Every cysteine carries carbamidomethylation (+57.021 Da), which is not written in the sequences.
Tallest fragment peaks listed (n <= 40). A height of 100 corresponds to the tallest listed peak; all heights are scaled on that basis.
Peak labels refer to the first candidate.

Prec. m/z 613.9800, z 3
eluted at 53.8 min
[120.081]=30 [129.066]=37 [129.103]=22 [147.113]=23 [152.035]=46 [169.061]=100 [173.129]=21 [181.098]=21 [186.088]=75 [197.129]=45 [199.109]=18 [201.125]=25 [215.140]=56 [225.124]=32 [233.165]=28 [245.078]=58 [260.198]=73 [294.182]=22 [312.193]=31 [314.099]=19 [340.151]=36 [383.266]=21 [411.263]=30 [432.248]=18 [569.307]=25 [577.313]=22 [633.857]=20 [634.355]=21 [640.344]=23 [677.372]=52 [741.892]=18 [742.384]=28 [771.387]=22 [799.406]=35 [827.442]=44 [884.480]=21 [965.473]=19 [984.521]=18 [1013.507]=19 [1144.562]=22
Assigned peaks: 129.103 = y1-H2O | 147.113 = y1 | 169.061 = b2-NH3 | 186.088 = b2 | 260.198 = y2 | 294.182 = int PTL-H2O | 312.193 = int PTL | 411.263 = int PTLV | 432.248 = y4 | 569.307 = y5 | 640.344 = y6 | 771.387 = y7 | 827.442 = y15++ | 1013.507 = y9 | 1144.562 = y10
Match: GQPTLVVMELMAHGDLK picked at isotope +1 (confidence 90%)
Modifications: none | Calculated mass: 1837.9430 Da | Intensity explained: 42% | Bonds covered: 9 of 16 | Protein match: Insulin receptor (INSR, P06213) | Position in protein: 1096-1112 | Organism: Homo sapiens | Measured neutral mass: 1838.918 Da (M+1 peak)

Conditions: Sample source (organism): Homo sapiens. The proteins were cleaved with trypsin. The fragments were produced by HCD.